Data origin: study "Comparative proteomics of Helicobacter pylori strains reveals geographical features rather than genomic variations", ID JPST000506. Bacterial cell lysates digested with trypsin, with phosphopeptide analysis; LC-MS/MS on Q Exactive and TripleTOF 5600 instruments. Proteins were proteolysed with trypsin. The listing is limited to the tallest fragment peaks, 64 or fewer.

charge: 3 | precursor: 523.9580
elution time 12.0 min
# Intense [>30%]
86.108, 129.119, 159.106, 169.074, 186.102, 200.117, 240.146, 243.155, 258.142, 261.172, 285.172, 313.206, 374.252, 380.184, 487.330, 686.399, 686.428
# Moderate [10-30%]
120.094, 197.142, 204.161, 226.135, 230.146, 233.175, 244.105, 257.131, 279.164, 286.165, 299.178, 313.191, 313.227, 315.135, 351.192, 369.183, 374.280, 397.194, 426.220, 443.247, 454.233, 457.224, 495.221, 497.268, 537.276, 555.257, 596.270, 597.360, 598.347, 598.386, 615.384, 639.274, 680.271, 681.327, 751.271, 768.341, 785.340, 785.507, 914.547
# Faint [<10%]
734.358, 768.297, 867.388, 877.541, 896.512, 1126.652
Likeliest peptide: ANVWANEVAQILGGK (confidence 90%)
Modified residues: none | Elemental formula: C70H112N20O21 | Precursor mass error: +13.4 ppm | Intensity explained: 19% | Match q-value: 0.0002 | Precursor neutral mass: 1568.852 Da | Residues the ladder does not order: A1-N6, L12-K15
Peak assignments:
mz,ion
374.252,y4
487.330,y5
598.347,y6-NH3
615.384,y6
639.274,b6-NH3
686.428,y7
768.341,b7-NH3
785.340,b7
785.507,y8
867.388,b8-NH3
896.512,y9-H2O
914.547,y9